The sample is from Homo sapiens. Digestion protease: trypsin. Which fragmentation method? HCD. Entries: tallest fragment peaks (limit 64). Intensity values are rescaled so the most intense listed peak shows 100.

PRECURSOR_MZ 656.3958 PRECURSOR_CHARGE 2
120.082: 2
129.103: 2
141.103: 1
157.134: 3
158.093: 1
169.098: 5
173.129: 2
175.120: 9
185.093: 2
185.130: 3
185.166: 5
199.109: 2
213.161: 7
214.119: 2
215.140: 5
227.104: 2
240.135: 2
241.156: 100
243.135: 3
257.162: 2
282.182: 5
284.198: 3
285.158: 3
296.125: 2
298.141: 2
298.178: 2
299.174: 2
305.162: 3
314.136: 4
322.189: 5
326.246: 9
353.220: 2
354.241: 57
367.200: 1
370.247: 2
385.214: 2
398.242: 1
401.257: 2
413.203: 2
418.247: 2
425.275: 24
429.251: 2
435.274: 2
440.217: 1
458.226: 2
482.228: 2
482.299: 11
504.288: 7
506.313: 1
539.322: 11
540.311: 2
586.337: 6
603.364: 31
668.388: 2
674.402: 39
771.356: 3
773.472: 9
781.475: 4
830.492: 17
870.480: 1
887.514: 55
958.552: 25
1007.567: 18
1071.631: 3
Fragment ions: {"175.120": "y1", "322.189": "y2", "435.274": "y3", "506.313": "y4", "603.364": "y5", "674.402": "y6", "773.472": "y7", "830.492": "y8", "887.514": "y9", "958.552": "y10", "1071.631": "y11", "241.156": "b2", "354.241": "b3", "425.275": "b4", "482.299": "b5", "539.322": "b6", "158.093": "y1-NH3", "305.162": "y2-NH3", "418.247": "y3-NH3", "586.337": "y5-NH3", "870.480": "y9-NH3", "213.161": "a2", "326.246": "a3", "141.103": "int AP-CO", "157.134": "int LA-CO", "169.098": "int AP", "185.130": "int LA", "214.119": "int GGV", "240.135": "int APA", "282.182": "int PAL", "284.198": "int VLA", "285.158": "int AGGV", "299.174": "int LAGG", "353.220": "int APAL", "429.251": "int PALF", "120.082": "imm F"}
First choice: [+42.0106]-VVLAGGVAPALFR, 0.99
Formula: C62H102N16O15
Theoretical neutral mass: 1310.7711 Da
Precursor mass error: +4.6 ppm
From protein: Fermitin family homolog 3 (FERMT3, Q86UX7)
Location: 167-179
Neutral mass: 1310.777 Da